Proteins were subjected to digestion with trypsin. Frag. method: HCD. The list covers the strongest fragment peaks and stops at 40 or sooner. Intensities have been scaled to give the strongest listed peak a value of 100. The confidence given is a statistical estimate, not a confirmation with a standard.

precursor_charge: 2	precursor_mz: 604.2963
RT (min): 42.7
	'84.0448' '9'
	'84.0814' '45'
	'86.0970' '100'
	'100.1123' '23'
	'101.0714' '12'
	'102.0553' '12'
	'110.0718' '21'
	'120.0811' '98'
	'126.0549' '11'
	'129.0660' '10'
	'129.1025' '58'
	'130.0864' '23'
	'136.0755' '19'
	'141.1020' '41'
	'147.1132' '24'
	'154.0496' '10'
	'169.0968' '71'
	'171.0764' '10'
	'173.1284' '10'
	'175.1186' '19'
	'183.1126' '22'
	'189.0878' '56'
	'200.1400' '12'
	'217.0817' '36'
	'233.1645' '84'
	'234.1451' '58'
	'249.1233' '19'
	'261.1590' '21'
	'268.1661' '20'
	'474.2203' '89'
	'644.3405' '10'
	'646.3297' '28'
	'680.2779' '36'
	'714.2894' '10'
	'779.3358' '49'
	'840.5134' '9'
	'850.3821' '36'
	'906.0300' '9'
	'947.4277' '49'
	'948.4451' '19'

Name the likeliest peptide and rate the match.
FLPAVSDEN[+0.9840]SK
Estimated confidence: near certain, 99%

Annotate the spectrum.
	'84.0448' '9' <imm(E-H2O)>
	'84.0814' '45' <imm(K-NH3)>
	'86.0970' '100' <imm(L/I)>
	'100.1123' '23' <?>
	'101.0714' '12' <?>
	'102.0553' '12' <imm(E)>
	'110.0718' '21' <?>
	'120.0811' '98' <imm(F)>
	'126.0549' '11' <?>
	'129.0660' '10' <?>
	'129.1025' '58' <y1-H2O>
	'130.0864' '23' <y1-NH3>
	'136.0755' '19' <?>
	'141.1020' '41' <internal PA-CO>
	'147.1132' '24' <y1>
	'154.0496' '10' <?>
	'169.0968' '71' <internal PA>
	'171.0764' '10' <?>
	'173.1284' '10' <?>
	'175.1186' '19' <?>
	'183.1126' '22' <?>
	'189.0878' '56' <?>
	'200.1400' '12' <?>
	'217.0817' '36' <?>
	'233.1645' '84' <a2>
	'234.1451' '58' <y2>
	'249.1233' '19' <?>
	'261.1590' '21' <b2>
	'268.1661' '20' <internal PAV>
	'474.2203' '89' <y9++>
	'644.3405' '10' <?>
	'646.3297' '28' <?>
	'680.2779' '36' <y6>
	'714.2894' '10' <?>
	'779.3358' '49' <y7>
	'840.5134' '9' <?>
	'850.3821' '36' <y8>
	'906.0300' '9' <?>
	'947.4277' '49' <y9>
	'948.4451' '19' <?>

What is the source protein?
28S rRNA (cytosine(4447)-C(5))-methyltransferase (NOP2, P46087), residues 31 to 41.

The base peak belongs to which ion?
The peak at m/z 86.0970 belongs to imm(L/I), i.e. the immonium ion of leucine or isoleucine.

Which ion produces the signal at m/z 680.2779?
The signal at m/z 680.2779 corresponds to y6, namely the last 6 residues (SDENSK), charge 1+.